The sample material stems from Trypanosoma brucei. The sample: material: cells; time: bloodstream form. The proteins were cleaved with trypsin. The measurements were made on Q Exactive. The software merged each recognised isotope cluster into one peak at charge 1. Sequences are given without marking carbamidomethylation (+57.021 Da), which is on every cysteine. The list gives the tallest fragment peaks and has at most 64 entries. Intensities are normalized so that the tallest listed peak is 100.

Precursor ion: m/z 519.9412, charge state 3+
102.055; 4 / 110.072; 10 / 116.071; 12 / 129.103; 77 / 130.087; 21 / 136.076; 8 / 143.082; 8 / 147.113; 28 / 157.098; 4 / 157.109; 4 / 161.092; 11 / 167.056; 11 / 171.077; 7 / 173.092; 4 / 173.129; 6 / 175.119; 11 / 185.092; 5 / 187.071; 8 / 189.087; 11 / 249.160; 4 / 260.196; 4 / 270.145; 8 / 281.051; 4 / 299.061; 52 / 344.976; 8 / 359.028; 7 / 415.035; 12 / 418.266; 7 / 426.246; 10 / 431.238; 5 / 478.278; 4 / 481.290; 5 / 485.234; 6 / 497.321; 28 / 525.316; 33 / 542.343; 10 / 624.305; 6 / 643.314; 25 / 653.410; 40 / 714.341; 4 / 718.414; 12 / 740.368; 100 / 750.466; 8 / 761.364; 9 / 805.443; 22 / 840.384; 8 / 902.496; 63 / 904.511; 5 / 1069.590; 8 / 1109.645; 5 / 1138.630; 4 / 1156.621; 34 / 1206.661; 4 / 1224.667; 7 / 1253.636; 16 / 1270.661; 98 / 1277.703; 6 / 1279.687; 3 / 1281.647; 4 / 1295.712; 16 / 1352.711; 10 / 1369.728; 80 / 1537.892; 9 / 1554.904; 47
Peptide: STVNSNLRPQSAQR
Probability correct: 90%
Runners-up: none
PTMs: none | Mass error: -0.1 ppm | Source protein: Starmaker (Tb03.30P12.690, Q57ZC1) | Position in protein: 41-54
Fragment annotation: y11 at 1270.661, y12 at 1369.728, y10 at 1156.621, y11-NH3 at 1253.636, y1 at 175.119, b2 at 189.087, a2 at 161.092, y12-NH3 at 1352.711, y9 at 1069.590, b3-H2O at 270.145, b2-H2O at 171.077, internal NLRP at 481.290, y1-H2O at 157.109, y8^2 at 478.278